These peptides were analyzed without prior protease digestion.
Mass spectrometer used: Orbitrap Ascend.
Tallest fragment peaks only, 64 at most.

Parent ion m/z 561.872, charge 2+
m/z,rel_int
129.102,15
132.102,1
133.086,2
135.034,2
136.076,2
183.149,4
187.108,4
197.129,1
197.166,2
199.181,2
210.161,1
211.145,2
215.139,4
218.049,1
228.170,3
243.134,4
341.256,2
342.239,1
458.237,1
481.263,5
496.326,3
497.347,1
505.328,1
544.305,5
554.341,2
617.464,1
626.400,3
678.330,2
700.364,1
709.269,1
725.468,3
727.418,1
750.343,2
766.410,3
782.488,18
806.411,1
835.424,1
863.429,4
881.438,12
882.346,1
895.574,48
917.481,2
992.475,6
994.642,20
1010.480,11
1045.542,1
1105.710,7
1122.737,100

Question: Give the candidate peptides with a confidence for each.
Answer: KVLGVQRPLL, confident

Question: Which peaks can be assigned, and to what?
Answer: 132.102: y1; 210.161: b2-H2O; 211.145: b2-NH3; 228.170: b2; 341.256: b3; 342.239: y3; 496.326: b9^2+; 497.347: b5; 626.400: y5; 725.468: y6; 782.488: y7; 895.574: y8; 994.642: y9; 1122.737: p
Probably mixed in: IEDSRVYEL (2+, m/z 562.29): 243.134: b2; 700.364: b6; 766.410: y6; 863.429: b7; 881.438: y7; 992.475: b8; 1010.480: y8